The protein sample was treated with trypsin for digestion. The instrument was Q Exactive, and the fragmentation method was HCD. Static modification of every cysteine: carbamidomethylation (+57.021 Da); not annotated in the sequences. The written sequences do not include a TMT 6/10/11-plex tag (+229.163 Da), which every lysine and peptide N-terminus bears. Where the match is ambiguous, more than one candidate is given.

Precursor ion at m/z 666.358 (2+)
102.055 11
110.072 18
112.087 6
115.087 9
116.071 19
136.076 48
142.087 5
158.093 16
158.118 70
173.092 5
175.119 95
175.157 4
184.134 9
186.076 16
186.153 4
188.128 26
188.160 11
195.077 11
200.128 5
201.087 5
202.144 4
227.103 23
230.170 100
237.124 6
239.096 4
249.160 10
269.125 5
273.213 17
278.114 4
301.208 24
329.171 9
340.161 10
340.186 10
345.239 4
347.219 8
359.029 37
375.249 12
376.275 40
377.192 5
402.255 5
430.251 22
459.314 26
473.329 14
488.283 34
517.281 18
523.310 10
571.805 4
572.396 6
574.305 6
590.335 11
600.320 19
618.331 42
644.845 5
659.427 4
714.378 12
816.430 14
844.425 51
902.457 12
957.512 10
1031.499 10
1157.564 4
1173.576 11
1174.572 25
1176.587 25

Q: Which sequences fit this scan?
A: AESTPEIAER
Confidence: 0.99
Alternative assignments: nothing close

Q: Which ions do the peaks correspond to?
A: 102.055 -> E immonium | 112.087 -> R-NH3 immonium | 158.093 -> y1-NH3 | 175.119 -> y1 | 230.170 -> cleaved tag | 273.213 -> a1 | 301.208 -> b1 | 340.186 -> internal-PEI | 402.255 -> a2 | 430.251 -> b2 | 488.283 -> y4 | 517.281 -> b3 | 590.335 -> a4 | 600.320 -> b4-H2O | 618.331 -> b4 | 714.378 -> y6 | 816.430 -> a6 | 844.425 -> b6 | 902.457 -> y8 | 957.512 -> b7 | 1031.499 -> y9

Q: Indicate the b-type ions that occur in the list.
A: b1, b2, b3, b4, b6 and b7.

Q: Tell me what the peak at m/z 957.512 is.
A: The peak at m/z 957.512 is b7: the first 7 residues (AESTPEI), charge 1+.